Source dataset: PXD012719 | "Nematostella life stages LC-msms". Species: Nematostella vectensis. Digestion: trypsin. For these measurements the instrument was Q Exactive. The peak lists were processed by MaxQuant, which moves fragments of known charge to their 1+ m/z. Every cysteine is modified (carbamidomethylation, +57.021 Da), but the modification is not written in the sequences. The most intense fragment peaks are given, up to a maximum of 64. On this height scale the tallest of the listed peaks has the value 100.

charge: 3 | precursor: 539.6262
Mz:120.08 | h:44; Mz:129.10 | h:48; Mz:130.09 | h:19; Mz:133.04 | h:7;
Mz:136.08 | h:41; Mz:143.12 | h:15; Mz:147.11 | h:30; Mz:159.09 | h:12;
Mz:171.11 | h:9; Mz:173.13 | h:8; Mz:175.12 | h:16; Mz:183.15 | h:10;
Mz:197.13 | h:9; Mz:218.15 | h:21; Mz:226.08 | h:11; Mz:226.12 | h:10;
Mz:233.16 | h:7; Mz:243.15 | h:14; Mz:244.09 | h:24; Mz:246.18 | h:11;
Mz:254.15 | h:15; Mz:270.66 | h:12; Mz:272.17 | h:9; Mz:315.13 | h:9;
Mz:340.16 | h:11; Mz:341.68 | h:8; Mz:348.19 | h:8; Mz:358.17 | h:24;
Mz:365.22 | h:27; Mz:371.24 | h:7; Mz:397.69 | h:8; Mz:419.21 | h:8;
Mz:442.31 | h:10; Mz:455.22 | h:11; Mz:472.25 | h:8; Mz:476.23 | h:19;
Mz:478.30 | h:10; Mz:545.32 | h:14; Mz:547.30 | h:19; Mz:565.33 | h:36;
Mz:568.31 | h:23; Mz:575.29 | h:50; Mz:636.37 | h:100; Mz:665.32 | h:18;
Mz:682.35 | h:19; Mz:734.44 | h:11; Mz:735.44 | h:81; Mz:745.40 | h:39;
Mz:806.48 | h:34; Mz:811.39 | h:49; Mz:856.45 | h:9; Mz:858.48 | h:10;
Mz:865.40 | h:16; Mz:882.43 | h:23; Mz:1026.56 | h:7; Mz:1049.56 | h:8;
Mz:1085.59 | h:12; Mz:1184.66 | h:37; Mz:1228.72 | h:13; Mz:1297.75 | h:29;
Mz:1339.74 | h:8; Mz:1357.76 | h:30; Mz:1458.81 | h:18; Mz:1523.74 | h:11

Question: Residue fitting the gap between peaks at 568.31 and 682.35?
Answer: Taking the difference yields 114.04, in agreement with asparagine (N), residue mass 114.04.

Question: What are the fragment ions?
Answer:
y1 +K: 147.11
y2 +A: 218.15
y3 +F: 365.22
y4 +L: 478.30
y5 +S: 565.33
y6 +A: 636.37
y7 +V: 735.44
y8 +A: 806.48
y10 +NE: 1049.56
b2 +NK: 243.15
b3 +D: 358.17
b4 +P: 455.22
b5 +I: 568.31
b6 +N: 682.35
b6 2+: 341.68
b7 +E: 811.39
b8 +A: 882.43
y1-H2O: 129.10
y1-NH3: 130.09
y3-NH3: 348.19
b2-NH3: 226.12
b3-H2O: 340.16
b6-NH3: 665.32
b7-NH3 2+: 397.69
b8-NH3: 865.40
int. AV-CO: 143.12
int. AV: 171.11
int. NE-H2O: 226.08
int. NE: 244.09
int. NEA: 315.13
Imm-F: 120.08

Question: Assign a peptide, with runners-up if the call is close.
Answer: NKDPINEAVASLFAK
Posterior probability: 99%
Next best: -

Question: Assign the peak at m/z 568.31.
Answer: Peak m/z 568.31 -> b5: the first 5 residues (NKDPI), charge 1+.

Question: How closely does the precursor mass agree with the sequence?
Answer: Taking 539.6263 as the calculated m/z, the error equals -0.1 ppm.

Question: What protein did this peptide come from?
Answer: Myosin motor domain-containing protein (NEMVEDRAFT_v1g4553, A7RUF9), residues 73 to 87.

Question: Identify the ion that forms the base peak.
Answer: The peak at m/z 636.37 is assigned to y6, which represents the last 6 residues (ASLFAK), charge 1+.